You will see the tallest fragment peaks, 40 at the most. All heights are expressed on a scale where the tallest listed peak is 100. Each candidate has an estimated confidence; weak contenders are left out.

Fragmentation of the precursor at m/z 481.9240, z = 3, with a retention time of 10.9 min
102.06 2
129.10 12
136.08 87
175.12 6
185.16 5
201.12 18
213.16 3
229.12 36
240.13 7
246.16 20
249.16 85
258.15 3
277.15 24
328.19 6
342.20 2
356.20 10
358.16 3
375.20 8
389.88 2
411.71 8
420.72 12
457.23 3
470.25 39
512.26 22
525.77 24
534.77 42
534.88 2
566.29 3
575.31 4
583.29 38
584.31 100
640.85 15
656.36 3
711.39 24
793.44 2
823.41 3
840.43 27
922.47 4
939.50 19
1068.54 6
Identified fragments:
175.12 → y1 +R
246.16 → y2 +A
375.20 → y3 +E
512.26 → y4 +H
583.29 → y5 +A
711.39 → y6 +K
356.20 → y6++
840.43 → y7 +E
420.72 → y7++
939.50 → y8 +V
470.25 → y8++
1068.54 → y9 +E
534.77 → y9++
584.31 → y10++ +V
640.85 → y11++ +I
277.15 → b2 +YI
823.41 → y7-NH3
411.71 → y7-H2O++
922.47 → y8-NH3
525.77 → y9-H2O++
575.31 → y10-H2O++
249.16 → a2
185.16 → IV-CO internal
201.12 → VE-CO internal
213.16 → IV internal
229.12 → VE internal
240.13 → EK-H2O internal
258.15 → EK internal
328.19 → VEV internal
342.20 → IVE internal
358.16 → EVE internal
457.23 → VEVE internal
102.06 → immonium E
136.08 → immonium Y
Suggested sequence: YIVEVEKAHEAR
Probability correct: 0.99
Chemical formula: C64H102N18O20
Explained intensity: 97%
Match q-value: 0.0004
Observed mass: 1442.750 Da

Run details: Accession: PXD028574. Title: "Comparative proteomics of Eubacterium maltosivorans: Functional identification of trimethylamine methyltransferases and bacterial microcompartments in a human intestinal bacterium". The sample under study is from Eubacterium maltosivorans. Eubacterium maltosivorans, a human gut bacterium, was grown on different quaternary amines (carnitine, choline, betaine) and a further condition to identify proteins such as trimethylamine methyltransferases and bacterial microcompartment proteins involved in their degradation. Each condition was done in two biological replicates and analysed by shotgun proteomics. The sample: material: cells; medium: basal medium with 2.5 g/L peptone and 2.5 g/L yeast extract; treatment: betaine; dose: 20 mM; time: late exponential phase. Peptides were produced with trypsin as the protease. Acquired on Orbitrap Exploris 480 with HCD.